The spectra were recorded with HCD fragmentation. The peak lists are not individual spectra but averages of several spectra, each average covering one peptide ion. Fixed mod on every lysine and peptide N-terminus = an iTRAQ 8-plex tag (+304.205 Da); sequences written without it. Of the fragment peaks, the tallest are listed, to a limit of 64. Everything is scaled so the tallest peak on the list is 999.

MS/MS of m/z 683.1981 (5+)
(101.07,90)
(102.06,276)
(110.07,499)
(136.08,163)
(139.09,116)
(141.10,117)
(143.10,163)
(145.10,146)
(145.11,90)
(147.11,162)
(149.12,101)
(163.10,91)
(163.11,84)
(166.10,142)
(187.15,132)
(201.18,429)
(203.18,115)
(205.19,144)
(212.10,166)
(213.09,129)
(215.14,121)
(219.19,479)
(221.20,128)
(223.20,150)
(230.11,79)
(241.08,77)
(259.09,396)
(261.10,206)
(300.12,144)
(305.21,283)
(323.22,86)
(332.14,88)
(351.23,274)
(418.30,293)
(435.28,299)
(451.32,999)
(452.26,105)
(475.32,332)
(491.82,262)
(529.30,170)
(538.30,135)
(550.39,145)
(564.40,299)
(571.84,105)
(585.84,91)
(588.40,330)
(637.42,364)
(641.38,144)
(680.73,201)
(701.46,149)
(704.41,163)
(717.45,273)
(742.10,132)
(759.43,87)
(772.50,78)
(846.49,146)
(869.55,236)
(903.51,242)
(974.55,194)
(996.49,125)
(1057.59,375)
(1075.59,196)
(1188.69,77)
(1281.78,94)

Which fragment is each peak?
451.32	y1 +K
564.40	y2 +L
701.46	y3 +H
351.23	y3^2+
772.50	y4 +A
869.55	y5 +P
435.28	y5^2+
491.82	y6^2+ +L
641.38	y9^2+ +PSD
680.73	y14^3+
704.41	y15^3+ +A
742.10	y16^3+ +L
418.30	b1 +L
475.32	b2 +G
588.40	b3 +I
717.45	b4 +E
846.49	b5 +E
903.51	b6 +G
974.55	b7 +A
1075.59	b8 +T
1188.69	b9 +L
1057.59	b8-18
187.15	internal-TL-28
212.10	internal-GGP
213.09	internal-PD
215.14	internal-TL
230.11	internal-GAT
241.08	internal-EE-18
259.09	internal-EE
300.12	internal-PSD
102.06	Imm-E
110.07	Imm-H
305.21	whole tag

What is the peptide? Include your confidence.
{"LGIEEGATLLAGGPDKPSDLPAHLK": "firm"}

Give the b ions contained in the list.
b1, b2, b3, b4, b5, b6, b7, b8 and b9.

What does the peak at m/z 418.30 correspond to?
The signal at m/z 418.30 corresponds to b1, namely the first residue (L), charge 1+.

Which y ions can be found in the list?
y1, y2, y3, y4, y5, y6, y9, y14, y15 and y16.